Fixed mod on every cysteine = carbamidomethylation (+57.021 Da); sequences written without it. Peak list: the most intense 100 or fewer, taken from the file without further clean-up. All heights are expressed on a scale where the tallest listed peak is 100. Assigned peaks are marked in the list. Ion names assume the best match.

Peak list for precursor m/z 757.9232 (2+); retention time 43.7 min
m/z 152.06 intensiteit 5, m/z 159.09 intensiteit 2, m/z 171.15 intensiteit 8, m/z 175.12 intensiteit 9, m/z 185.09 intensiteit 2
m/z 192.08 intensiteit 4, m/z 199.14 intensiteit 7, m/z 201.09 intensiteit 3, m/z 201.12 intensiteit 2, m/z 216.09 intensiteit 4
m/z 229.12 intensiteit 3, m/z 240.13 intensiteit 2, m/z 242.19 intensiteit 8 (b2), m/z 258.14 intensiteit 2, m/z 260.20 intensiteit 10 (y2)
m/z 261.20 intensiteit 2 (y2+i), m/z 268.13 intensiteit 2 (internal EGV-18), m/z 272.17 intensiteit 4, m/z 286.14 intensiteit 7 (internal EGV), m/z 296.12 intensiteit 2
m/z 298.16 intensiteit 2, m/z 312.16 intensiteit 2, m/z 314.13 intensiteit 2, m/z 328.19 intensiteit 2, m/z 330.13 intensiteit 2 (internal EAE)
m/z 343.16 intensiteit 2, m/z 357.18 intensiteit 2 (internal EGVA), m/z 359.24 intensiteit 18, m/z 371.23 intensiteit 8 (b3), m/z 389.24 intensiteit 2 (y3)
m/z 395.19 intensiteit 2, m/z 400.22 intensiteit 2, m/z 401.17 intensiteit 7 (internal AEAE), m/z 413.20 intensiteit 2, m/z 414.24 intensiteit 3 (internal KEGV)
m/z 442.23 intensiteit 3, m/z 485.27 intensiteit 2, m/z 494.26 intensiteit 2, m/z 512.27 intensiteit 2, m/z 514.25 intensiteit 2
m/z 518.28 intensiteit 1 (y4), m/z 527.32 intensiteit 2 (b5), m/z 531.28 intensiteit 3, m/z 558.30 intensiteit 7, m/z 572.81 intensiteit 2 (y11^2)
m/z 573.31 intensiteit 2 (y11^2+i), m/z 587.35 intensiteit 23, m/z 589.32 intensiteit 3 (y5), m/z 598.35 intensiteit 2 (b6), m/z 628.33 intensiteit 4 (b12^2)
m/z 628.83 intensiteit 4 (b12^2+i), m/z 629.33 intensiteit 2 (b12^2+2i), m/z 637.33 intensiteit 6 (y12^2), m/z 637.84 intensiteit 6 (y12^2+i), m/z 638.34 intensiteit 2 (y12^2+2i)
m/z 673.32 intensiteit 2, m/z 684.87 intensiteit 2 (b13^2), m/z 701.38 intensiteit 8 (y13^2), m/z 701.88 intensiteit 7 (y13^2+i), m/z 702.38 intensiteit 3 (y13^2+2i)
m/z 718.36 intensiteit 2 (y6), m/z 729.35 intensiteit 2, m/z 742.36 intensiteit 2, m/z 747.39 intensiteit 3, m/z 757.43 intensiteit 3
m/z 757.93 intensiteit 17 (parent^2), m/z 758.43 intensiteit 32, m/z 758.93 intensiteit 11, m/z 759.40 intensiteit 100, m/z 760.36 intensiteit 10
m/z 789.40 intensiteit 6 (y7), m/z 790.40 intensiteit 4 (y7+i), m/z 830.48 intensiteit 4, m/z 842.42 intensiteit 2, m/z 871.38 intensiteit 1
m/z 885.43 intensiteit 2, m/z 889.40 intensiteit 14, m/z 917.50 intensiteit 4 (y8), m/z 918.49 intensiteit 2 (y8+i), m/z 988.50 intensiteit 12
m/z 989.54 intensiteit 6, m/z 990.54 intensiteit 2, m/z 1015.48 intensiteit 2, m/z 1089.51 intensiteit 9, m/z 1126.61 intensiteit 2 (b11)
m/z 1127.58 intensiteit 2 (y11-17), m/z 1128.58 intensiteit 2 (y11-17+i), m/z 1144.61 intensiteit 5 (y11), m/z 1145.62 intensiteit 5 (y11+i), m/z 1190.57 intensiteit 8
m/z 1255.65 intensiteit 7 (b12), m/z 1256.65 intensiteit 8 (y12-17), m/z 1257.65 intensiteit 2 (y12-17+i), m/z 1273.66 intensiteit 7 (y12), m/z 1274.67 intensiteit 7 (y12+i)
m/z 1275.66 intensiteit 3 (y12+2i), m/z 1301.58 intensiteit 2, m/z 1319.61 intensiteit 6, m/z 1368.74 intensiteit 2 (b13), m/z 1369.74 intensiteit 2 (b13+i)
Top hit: IKEGVAKAEAEEIK [firm]
Error: -2.2 ppm; Cleavages seen: 12 of 13; Order not fixed by the main ion series: G4-V5

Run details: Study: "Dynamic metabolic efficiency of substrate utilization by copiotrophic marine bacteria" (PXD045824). Organisms in this study: Alteromonas macleodii and Ruegeria pomeroyi DSS-3. Experimental condition: strain: DSS-3; material: cells; medium: glucose + acetate. Enzymatic digestion was performed using trypsin. Data were collected on Orbitrap Fusion.